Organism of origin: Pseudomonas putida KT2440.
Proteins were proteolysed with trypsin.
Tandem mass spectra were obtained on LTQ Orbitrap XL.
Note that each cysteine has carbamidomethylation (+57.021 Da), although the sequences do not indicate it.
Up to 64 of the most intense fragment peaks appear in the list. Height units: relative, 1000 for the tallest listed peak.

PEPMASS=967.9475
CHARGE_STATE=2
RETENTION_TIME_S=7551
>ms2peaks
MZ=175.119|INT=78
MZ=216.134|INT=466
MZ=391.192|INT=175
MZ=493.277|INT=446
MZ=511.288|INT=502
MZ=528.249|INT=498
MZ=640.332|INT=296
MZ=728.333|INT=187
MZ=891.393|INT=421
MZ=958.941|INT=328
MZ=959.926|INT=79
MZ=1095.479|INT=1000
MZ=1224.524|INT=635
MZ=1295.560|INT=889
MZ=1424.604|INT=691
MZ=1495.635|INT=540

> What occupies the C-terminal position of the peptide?
That is arginine (R).

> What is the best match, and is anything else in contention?
#1 [-17.0265]-QLSKAEAEGFYAEHSER: confident

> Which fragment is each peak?
y_1 175.119, int SK 216.134, y_3 391.192, b_5-H2O 493.277, b_5 511.288, y_4 528.249, b_6 640.332, y_6 728.333, y_7 891.393, prec-H2O 2+ 958.941, y_9 1095.479, y_10 1224.524, y_11 1295.560, y_12 1424.604, y_13 1495.635

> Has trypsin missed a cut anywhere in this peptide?
The enzyme failed to cut after K4, giving a count of 1.